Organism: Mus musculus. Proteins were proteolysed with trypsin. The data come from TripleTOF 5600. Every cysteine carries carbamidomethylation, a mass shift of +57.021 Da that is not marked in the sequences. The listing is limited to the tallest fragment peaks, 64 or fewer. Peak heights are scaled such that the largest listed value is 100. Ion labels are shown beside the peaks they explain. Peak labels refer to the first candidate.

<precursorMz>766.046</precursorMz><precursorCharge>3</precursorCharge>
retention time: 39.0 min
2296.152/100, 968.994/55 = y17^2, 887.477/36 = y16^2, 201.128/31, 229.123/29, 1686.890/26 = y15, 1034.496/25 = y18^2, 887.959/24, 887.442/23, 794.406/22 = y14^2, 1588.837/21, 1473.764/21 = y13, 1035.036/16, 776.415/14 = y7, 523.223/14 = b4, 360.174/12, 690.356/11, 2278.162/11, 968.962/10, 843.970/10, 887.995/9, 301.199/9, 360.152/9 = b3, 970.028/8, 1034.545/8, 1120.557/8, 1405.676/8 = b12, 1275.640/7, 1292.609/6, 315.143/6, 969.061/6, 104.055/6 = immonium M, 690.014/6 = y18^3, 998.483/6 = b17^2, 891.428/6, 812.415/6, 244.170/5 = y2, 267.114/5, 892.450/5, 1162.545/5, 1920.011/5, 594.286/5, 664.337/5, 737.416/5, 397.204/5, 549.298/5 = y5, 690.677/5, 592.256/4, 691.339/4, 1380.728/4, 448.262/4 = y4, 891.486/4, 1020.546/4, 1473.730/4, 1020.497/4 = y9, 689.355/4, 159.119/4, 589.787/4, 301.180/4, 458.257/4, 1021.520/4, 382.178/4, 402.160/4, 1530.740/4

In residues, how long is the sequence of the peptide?
The peptide is 20 residues long.

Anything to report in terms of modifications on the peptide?
No, nothing to report.

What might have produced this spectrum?
- DLMYSVNPTRVEDLNTFGPK (very strong, 99%)